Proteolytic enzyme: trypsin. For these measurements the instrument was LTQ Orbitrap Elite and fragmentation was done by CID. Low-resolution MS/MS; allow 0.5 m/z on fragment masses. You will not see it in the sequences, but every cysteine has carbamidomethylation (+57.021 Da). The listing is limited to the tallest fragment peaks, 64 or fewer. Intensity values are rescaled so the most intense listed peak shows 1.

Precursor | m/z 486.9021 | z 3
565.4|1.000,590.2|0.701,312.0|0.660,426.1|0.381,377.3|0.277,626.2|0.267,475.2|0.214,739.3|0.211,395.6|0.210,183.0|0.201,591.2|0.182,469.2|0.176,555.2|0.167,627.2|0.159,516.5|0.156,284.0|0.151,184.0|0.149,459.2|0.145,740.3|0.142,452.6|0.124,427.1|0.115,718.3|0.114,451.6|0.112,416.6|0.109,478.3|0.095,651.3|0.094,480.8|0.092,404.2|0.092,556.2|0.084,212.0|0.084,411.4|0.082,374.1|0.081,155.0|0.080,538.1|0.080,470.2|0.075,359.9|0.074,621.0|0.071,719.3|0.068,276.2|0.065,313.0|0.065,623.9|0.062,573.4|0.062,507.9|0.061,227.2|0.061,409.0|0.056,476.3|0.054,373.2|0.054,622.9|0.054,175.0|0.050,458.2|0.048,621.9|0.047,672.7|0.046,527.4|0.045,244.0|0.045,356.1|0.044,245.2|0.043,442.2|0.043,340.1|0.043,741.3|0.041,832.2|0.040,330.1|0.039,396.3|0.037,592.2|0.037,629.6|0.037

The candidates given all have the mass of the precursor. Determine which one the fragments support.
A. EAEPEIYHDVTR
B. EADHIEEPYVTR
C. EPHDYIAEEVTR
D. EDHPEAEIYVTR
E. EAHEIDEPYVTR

It's A: EAEPEIYHDVTR. How many b and y ions match? 14 for A, 7 for B, 7 for C, 8 for D and 5 for E.

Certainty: firm, 99%
Fragment annotation: {"y(1)": 175.0, "y(2)": 276.2, "b(3)-H2O": 312.0, "b(3)": 330.1, "y(9) 3+": 377.3, "y(6) 2+": 395.6, "b(7) 2+": 416.6, "y(7) 2+": 452.6, "b(5)-H2O": 538.1, "y(9) 2+": 565.4, "b(6)-H2O": 651.3, "b(7)": 832.2}